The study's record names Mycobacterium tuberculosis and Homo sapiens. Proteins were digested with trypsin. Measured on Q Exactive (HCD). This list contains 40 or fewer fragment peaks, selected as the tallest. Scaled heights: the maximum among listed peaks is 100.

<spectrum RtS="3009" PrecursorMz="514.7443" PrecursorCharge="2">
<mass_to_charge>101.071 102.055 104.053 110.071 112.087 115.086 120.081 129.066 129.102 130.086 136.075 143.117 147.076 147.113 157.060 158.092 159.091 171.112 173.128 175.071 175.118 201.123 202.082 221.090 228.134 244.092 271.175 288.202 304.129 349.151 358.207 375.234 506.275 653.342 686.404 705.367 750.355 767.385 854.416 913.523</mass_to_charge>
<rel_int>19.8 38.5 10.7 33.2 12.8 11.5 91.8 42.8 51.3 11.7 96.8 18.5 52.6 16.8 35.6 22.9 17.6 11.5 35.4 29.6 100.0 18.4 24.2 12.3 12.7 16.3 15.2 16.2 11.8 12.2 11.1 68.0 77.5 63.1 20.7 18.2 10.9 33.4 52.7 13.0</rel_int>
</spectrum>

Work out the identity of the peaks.
175.118 y1+ | 288.202 y2+ | 375.234 y3+ | 506.275 y4+ | 653.342 y5+ | 767.385 y6+ | 854.416 y7+ | 175.071 b2+ | 158.092 y1-NH3+ | 271.175 y2-NH3+ | 358.207 y3-NH3+ | 750.355 y6-NH3+ | 157.060 b2-H2O+ | 244.092 b3-H2O+ | 147.076 a2+ | 173.128 SI-CO internal | 201.123 SI internal | 202.082 SN internal | 349.151 SNF internal | 104.053 imm. M | 112.087 imm. R-NH3 | 120.081 imm. F

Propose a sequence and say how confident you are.
1) SSSNFMSIR [very strong, 99%]

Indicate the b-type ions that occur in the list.
b2.

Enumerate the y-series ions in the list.
y1, y2, y3, y4, y5, y6 and y7.

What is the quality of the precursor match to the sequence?
With a calculated m/z of 514.7451, the error comes to -1.6 ppm.